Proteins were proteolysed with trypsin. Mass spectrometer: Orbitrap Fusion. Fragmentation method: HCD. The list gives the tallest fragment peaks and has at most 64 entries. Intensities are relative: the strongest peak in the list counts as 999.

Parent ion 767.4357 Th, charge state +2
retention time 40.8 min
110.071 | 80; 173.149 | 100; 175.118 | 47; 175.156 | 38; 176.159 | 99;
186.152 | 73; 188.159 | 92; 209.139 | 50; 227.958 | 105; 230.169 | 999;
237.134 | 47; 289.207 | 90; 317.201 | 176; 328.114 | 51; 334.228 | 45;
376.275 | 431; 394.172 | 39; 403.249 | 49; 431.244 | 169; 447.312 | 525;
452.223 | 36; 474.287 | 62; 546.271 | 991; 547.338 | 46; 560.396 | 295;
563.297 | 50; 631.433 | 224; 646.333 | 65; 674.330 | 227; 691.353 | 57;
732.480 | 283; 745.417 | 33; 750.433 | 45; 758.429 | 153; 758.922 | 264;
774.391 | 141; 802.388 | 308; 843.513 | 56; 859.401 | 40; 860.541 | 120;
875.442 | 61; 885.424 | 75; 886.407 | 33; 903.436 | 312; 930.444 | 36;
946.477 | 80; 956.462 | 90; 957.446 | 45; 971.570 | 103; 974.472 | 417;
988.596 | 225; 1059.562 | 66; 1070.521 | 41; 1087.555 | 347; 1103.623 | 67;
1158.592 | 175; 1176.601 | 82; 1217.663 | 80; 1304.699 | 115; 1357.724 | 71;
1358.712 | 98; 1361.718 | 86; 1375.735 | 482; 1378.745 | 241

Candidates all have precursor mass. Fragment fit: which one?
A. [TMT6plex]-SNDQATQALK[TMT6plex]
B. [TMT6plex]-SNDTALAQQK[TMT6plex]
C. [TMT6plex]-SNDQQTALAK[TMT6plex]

Option: C; peptide: [TMT6plex]-SNDQQTALAK[TMT6plex]. Matches among the b and y ions: 12 for A, 8 for B and 18 for C.

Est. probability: 0.99
Assignments:
| m/z | ion |
|---|---|
| 230.169 | cleaved tag |
| 289.207 | a1 |
| 317.201 | b1 |
| 376.275 | y1 |
| 403.249 | a2 |
| 431.244 | b2 |
| 447.312 | y2 |
| 546.271 | b3 |
| 560.396 | y3 |
| 631.433 | y4 |
| 646.333 | a4 |
| 674.330 | b4 |
| 732.480 | y5 |
| 758.429 | prec-H2O^2+ |
| 758.922 | prec-NH3^2+ |
| 774.391 | a5 |
| 802.388 | b5 |
| 843.513 | y6-NH3 |
| 860.541 | y6 |
| 875.442 | a6 |
| 885.424 | b6-H2O |
| 886.407 | b6-NH3 |
| 903.436 | b6 |
| 946.477 | a7 |
| 956.462 | b7-H2O |
| 957.446 | b7-NH3 |
| 971.570 | y7-NH3 |
| 974.472 | b7 |
| 988.596 | y7 |
| 1059.562 | a8 |
| 1070.521 | b8-NH3 |
| 1087.555 | b8 |
| 1103.623 | y8 |
| 1158.592 | b9 |
| 1217.663 | y9 |